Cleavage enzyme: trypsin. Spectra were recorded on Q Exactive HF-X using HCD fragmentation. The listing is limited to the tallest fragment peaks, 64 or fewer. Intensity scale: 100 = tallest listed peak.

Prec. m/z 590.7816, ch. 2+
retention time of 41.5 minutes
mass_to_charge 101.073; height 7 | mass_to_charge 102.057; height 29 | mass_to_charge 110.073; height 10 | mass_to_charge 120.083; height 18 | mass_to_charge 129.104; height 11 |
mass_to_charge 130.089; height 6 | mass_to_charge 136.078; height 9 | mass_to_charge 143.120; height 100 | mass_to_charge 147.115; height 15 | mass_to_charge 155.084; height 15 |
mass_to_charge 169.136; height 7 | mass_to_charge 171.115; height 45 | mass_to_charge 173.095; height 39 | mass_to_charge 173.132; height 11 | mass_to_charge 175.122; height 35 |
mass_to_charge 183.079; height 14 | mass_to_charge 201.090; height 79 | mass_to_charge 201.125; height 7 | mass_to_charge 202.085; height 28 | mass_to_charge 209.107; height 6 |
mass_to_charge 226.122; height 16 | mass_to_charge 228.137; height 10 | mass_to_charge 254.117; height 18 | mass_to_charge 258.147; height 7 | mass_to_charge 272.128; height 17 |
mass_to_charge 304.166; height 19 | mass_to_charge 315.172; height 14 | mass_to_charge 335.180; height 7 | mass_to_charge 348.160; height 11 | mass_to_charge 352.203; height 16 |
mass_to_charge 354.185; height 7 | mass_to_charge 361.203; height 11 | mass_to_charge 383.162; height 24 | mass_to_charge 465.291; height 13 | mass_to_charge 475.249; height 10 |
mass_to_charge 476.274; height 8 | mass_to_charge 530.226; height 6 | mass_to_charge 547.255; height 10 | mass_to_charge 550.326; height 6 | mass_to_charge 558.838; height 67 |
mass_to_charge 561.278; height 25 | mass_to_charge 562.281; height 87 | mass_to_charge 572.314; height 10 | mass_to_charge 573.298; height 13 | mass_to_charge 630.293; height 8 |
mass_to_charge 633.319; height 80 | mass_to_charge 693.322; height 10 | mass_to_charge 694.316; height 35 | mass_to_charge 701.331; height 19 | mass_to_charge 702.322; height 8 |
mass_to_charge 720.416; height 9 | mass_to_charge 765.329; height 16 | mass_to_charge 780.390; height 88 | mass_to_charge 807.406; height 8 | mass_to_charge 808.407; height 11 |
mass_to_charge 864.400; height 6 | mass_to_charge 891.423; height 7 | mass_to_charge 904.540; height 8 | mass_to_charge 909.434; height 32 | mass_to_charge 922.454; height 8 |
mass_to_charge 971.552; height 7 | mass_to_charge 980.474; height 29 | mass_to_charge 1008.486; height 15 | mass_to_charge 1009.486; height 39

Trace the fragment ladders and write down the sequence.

Precursor neutral mass is 1179.549 Da (m/z 590.7816, charge state 2+).

For the y series, read from the C-terminus and start from water plus a proton (19.018):
y1 175.122: +156.104 = R
y2 361.203: +186.081 = W
y3 475.249: +114.046 = N
y4 562.281: +87.032 = S
y5 633.319: +71.038 = A
y6 780.390: +147.071 = F
y7 909.434: +129.044 = E
y8 980.474: +71.040 = A
The last y ion falls 200.08 short of MH+, which corresponds to possibly A + E (order not shown)

b series (read from the N-terminus; start 1.007, a proton):
b2 201.090: +200.083 = possibly A + E (order not shown)
b3 272.128: +71.038 = A

What the steps support is [200.083 Da]AEFASNWR; they leave the rest open.

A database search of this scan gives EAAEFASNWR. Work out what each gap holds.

The gap of 200.083 is EA, calculated 200.080.
Calculated mass 1179.531 Da; observed 1179.549 Da.

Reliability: almost certain, 99%
Assigned peaks: y(1) at 175.12 | y(2) at 361.20 | y(3) at 475.25 | y(4) at 562.28 | y(5) at 633.32 | y(6) at 780.39 | y(7) at 909.43 | y(8) at 980.47 | b(2) at 201.09 | b(3) at 272.13 | y(7)-H2O at 891.42 | b(2)-H2O at 183.08 | b(3)-H2O at 254.12 | b(4)-H2O at 383.16 | a(1) at 102.06 | a(2) at 173.10 | internal SN at 202.09 | internal AEF at 348.16 | imm(F) at 120.08
Likely also present: LTHLPTGIAVAM(ox)QDER, charge 3, m/z 589.98; its peaks: y(2) at 304.17 | b(3) at 352.20 | b(4) at 465.29 | y(4) at 547.26 | b(7) at 720.42 | y(6) at 765.33 | y(7) at 864.40 | b(9) at 904.54